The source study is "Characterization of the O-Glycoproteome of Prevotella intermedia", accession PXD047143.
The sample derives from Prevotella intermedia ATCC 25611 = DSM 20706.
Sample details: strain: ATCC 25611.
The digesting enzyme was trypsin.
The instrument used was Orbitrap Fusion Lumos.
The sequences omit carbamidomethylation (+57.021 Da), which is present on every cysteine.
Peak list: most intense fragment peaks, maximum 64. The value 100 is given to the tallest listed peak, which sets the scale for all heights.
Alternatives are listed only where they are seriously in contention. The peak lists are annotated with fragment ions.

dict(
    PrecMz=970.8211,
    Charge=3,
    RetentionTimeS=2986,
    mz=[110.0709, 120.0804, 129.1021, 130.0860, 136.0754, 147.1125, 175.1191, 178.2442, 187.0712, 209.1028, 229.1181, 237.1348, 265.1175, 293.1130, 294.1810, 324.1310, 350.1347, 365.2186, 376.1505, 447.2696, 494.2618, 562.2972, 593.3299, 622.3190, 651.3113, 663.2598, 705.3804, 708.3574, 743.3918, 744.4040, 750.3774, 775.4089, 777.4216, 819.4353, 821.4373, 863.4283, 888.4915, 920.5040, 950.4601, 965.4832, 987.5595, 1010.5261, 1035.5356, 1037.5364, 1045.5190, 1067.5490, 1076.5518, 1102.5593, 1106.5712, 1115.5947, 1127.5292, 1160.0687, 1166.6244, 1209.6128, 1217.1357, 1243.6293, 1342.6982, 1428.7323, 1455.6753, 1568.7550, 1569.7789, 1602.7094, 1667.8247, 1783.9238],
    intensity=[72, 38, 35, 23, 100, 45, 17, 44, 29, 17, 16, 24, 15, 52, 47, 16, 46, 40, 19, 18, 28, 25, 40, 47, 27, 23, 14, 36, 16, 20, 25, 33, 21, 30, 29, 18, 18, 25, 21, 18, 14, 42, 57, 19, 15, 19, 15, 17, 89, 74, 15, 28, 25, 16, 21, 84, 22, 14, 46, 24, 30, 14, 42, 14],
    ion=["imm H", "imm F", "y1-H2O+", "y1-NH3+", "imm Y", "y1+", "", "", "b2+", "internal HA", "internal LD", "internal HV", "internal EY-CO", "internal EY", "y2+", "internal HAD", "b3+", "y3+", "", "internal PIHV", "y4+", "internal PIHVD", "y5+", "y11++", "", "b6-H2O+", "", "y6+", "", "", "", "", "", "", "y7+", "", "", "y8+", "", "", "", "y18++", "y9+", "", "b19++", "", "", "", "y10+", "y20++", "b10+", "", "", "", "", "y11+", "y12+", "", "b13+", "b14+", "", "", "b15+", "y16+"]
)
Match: GEYETTPIHVDVNIVHADVLDVEAFK
Posterior probability: 99%
Other possibilities: n/a
Modifications: none | Monoisotopic mass: 2909.4447 Da | Mass error: -1.1 ppm | Matched intensity: 71% | Bond coverage: 18 of 25 | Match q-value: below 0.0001 | Species: Prevotella intermedia | Neutral mass: 2909.441 Da